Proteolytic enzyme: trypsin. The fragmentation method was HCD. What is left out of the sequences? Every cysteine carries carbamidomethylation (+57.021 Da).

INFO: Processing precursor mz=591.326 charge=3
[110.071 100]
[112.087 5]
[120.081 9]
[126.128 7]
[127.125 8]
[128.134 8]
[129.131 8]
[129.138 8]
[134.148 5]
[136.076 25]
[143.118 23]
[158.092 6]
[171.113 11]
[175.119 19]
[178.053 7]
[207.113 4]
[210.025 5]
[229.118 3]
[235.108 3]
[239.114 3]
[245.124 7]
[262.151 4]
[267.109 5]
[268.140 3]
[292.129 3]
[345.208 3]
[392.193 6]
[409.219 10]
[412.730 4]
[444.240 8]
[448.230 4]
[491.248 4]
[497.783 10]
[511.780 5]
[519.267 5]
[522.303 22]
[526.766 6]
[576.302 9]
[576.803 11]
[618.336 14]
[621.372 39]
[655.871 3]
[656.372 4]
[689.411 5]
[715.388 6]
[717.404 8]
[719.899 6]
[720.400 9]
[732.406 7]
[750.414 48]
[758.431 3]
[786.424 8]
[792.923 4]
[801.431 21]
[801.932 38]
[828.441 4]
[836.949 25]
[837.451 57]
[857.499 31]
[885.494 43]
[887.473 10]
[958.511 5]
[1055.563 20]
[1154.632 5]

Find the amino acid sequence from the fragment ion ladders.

The precursor at m/z 591.326 with charge 3+ has a neutral mass of 1770.956 Da.

The y ions, taken from the C-terminus, build up from water plus a proton (19.018):
y1 175.119: +156.101 = R
y2 262.151: +87.032 = S
y3 409.219: +147.068 = F
y4 522.303: +113.084 = L/I
y5 621.372: +99.069 = V
y6 750.414: +129.042 = E
y7 887.473: +137.059 = H
y8 958.511: +71.038 = A
y9 1055.563: +97.052 = P
y10 1154.632: +99.069 = V
Gap between the last y ion and the whole peptide (MH+): 617.33 = an unresolved gap

b series, N-terminal residue first, counted from a proton (1.007):
b2 171.113: +170.106 = possibly A + V, or G + L/I
b ion 618.336: +447.223 = an unresolved gap
b ion 717.404: +99.068 = V
b ion 885.494: +168.090 = possibly A + P

The steps fix {170.106}{447.223}VPAHEVLFSR, where a mass stands for residues that they leave open. Leu and Ile weigh the same, so both are written L.

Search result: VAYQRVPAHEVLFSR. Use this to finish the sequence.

170.106 = VA (calculated 170.106)
447.223 = YQR (calculated 447.223)
Its calculated mass is 1770.953 Da, and the precursor gives 1770.956.

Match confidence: 0.99
Matched peaks:
m/z 110.071: H immonium
m/z 112.087: R-NH3 immonium
m/z 120.081: F immonium
m/z 136.076: Y immonium
m/z 143.118: a2
m/z 158.092: y1-NH3
m/z 171.113: b2
m/z 175.119: y1
m/z 207.113: AY-CO internal
m/z 229.118: EV internal
m/z 235.108: AY internal
m/z 239.114: HE-CO internal
m/z 245.124: y2-NH3
m/z 262.151: y2
m/z 267.109: HE internal
m/z 292.129: YQ internal
m/z 392.193: y3-NH3
m/z 409.219: y3
m/z 444.240: y7 2+
m/z 448.230: YQR internal
m/z 511.780: b9 2+
m/z 519.267: AYQR internal
m/z 522.303: y4
m/z 576.302: b10 2+
m/z 576.803: b10 2+ isotope
m/z 618.336: b5
m/z 621.372: y5
m/z 655.871: y11 2+
m/z 656.372: y11 2+ isotope
m/z 689.411: a6
m/z 717.404: b6
m/z 719.899: y12 2+
m/z 720.400: y12 2+ isotope
m/z 732.406: y6-H2O
m/z 750.414: y6
m/z 792.923: y13-NH3 2+
m/z 801.431: y13 2+
m/z 801.932: y13 2+ isotope
m/z 828.441: y14-NH3 2+
m/z 836.949: y14 2+
m/z 857.499: a8
m/z 885.494: b8
m/z 887.473: y7
m/z 958.511: y8
m/z 1055.563: y9
m/z 1154.632: y10